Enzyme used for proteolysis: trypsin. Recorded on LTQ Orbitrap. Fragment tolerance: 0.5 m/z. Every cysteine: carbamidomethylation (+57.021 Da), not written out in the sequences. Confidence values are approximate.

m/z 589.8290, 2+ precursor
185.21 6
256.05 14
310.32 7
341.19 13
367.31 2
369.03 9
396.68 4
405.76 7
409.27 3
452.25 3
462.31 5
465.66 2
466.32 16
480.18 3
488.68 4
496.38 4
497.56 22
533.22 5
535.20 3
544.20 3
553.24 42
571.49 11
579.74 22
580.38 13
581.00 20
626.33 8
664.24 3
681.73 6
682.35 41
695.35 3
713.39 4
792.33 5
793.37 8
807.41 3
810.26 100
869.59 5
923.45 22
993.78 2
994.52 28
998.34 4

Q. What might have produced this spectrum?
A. LAAIQESGVER[+6.0201]
Reliability: secure, 99%

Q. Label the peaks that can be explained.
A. y2 at 310.32 | y3 at 409.27 | y4 at 466.32 | y5 at 553.24 | y6 at 682.35 | y7 at 810.26 | y7 2+ at 405.76 | y8 at 923.45 | y8 2+ at 462.31 | y9 at 994.52 | y10 2+ at 533.22 | b2 at 185.21 | b3 at 256.05 | b4 at 369.03 | b6 at 626.33 | b7 at 713.39 | b9 at 869.59 | b10 at 998.34 | y5-H2O at 535.20 | y6-H2O at 664.24 | y7-H2O at 792.33 | y7-NH3 at 793.37 | b5-NH3 at 480.18 | b7-H2O at 695.35 | a4 at 341.19 | y9 2+ or b5 at 497.56 | precursor-H2O 2+ at 581.00

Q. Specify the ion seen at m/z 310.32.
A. m/z 310.32 is labelled y2, which refers to the last 2 residues (ER), charge 1+.

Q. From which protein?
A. Proteasome subunit beta type-6 (Psmb6, Q60692), residues 209 to 219.

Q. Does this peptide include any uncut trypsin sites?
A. None present.